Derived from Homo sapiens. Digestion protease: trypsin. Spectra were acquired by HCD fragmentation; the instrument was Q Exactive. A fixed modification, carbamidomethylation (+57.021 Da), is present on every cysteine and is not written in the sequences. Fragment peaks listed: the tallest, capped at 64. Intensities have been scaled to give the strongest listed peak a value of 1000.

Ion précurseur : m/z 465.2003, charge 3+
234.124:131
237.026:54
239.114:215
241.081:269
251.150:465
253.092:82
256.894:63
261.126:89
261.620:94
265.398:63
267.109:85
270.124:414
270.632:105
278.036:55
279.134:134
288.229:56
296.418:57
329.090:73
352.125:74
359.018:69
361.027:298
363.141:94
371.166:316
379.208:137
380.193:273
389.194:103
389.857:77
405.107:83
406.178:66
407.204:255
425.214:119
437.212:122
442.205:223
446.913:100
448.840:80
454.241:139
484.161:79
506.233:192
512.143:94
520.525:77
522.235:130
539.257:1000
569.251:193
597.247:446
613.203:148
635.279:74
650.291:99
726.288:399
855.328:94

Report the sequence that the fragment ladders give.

Taking the precursor at m/z 465.2003 with its charge of 3+, we get a neutral mass of 1392.579 Da.

The y series goes from the C-terminus, and its starting value is water plus a proton (19.018):
y2 270.124: +251.106 = a gap that could be H + N
y3 371.166: +101.042 = T
y4 442.205: +71.039 = A
y5 539.257: +97.052 = P
Taking the last y ion from MH+ leaves 854.33 = an unread stretch

The b-ion series, read from the N-terminus, with a start of 1.007 (one proton):
b2 251.150: +250.143 = a gap that could be H + L/I
b3 380.193: +129.043 = E
b4 437.212: +57.019 = G
b5 597.247: +160.035 = C(+57.02)
b6 726.288: +129.041 = E
b7 855.328: +129.040 = E

The steps fix [250.143 Da]EGCEEPAT[251.106 Da], where a mass stands for residues that they leave open.

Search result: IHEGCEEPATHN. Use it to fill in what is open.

Gap 250.143 -> IH (250.143)
Gap 251.106 -> HN (251.102)
The whole peptide comes to 1392.573 Da, against 1392.579 measured.

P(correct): 99%
Ion assignments: 270.12 is y2; 371.17 is y3; 442.21 is y4; 539.26 is y5; 251.15 is b2; 380.19 is b3; 437.21 is b4; 597.25 is b5; 726.29 is b6; 855.33 is b7; 253.09 is y2-NH3; 522.24 is y5-NH3; 261.13 is y5-H2O^2; 261.62 is y5-NH3^2; 650.29 is y6-H2O; 569.25 is a5; 239.11 is internal TH; 267.11 is internal HE; 407.20 is internal PATH; 484.16 is internal HEGC